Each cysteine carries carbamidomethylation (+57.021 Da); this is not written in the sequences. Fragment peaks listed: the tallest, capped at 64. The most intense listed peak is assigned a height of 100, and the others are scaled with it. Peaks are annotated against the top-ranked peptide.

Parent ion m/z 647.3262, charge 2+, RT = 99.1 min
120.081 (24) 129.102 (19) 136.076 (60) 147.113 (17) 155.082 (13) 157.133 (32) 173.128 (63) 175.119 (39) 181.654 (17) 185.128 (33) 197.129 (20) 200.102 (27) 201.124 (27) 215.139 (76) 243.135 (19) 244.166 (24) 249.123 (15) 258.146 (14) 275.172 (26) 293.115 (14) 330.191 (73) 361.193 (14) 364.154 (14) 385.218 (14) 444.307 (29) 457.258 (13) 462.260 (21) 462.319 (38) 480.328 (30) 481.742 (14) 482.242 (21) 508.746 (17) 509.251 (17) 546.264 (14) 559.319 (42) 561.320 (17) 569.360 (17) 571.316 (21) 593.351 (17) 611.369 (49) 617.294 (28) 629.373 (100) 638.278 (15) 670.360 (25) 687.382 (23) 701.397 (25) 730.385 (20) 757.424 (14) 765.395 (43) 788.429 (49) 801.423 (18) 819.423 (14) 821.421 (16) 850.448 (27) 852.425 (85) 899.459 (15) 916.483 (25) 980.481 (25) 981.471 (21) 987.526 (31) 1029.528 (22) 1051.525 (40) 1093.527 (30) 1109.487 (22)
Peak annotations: 175.119 y1 +R, 462.260 y4 +SLS, 765.395 y7 +GM[Oxidation]V, 852.425 y8 +S, 980.481 y9 +Q, 1051.525 y10 +A, 243.135 b2 +EI, 701.397 y7-CH4SO, 788.429 y8-CH4SO, 916.483 y9-CH4SO, 481.742 y9-H2O++, 987.526 y10-CH4SO, 215.139 a2
Likeliest peptide: EIAQSGM[Oxidation]VSLSR (confidence 99%)
PTMs: oxidation on M7
Elemental formula: C52H92N16O20S
Mass error: -1.2 ppm
Cleavages seen: 6 of 11
Taxon: Mycobacterium tuberculosis
Observed mass: 1292.638 Da

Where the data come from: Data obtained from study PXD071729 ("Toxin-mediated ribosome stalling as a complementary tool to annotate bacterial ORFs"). The biological material was derived from Mycobacterium tuberculosis H37Rv. The protease here was trypsin. What were the spectra measured on? Orbitrap Eclipse.